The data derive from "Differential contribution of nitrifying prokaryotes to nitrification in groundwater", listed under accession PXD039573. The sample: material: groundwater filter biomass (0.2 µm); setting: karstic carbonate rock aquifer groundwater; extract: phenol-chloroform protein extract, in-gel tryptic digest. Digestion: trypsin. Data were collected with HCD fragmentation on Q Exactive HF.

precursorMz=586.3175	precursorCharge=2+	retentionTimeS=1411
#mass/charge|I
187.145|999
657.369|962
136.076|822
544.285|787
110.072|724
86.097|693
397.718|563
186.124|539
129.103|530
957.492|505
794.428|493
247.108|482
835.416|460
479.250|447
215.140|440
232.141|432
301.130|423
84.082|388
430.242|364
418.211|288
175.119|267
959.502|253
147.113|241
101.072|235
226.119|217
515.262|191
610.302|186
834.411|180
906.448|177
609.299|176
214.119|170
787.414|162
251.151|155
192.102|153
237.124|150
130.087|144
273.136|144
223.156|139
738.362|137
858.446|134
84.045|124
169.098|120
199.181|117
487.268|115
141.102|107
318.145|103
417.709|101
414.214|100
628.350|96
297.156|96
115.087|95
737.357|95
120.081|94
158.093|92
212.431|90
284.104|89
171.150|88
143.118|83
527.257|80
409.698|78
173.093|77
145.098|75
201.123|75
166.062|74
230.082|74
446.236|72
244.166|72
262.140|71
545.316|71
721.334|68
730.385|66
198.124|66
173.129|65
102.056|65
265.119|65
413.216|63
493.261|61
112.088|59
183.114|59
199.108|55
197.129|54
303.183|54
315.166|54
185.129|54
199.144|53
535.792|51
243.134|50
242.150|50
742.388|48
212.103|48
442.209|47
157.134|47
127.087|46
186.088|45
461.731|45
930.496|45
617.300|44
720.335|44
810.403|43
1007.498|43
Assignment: TIYHINPTGR, probability 0.99
Mods: none
Calculated mass: 1170.6146 Da
Precursor mass error: +5.0 ppm
Bonds covered: 8 of 9
Observed mass: 1170.620 Da
Stretches of unproven order: P7-T8
Identified fragments: 86.097 = imm(L/I); 110.072 = imm(H); 112.088 = imm(R-NH3); 136.076 = imm(Y); 158.093 = y1-NH3; 175.119 = y1; 187.145 = a2; 197.129 = b2-H2O; 199.108 = int PT; 212.103 = int NP; 215.140 = b2; 223.156 = int HI-CO; 232.141 = y2; 251.151 = int HI; 273.136 = int YH-CO; 301.130 = int YH; 397.718 = y7++; 413.216 = y4-NH3; 414.214 = int IYH; 430.242 = y4; 479.250 = y8++; 487.268 = a4; 515.262 = b4; 527.257 = y5-NH3; 535.792 = y9++; 544.285 = y5; 628.350 = b5; 657.369 = y6; 742.388 = b6; 794.428 = y7; 957.492 = y8